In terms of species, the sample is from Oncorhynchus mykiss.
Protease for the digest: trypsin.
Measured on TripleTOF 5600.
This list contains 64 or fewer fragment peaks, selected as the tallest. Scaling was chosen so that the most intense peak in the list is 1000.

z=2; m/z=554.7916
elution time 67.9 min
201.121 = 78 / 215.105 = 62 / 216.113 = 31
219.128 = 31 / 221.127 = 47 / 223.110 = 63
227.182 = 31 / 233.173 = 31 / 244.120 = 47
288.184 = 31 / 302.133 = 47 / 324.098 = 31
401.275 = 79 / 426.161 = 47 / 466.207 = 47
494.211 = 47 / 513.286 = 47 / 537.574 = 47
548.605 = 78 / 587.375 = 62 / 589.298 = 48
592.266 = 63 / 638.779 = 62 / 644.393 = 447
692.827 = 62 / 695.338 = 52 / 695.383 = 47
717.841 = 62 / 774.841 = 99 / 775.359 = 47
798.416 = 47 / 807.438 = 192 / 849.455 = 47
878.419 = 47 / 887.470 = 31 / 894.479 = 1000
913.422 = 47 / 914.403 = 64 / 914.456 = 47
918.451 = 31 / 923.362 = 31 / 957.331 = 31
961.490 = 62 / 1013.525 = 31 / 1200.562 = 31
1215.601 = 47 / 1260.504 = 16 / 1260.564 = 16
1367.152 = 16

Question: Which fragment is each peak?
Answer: {"b2": 215.105, "b3": 302.133, "y4": 587.375, "y5": 644.393, "y6": 807.438, "y7": 894.479}

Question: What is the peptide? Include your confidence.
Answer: DVSYGWLIR
Confidence: confident

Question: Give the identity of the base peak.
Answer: m/z 894.479: y7, the last 7 residues (SYGWLIR), charge 1+.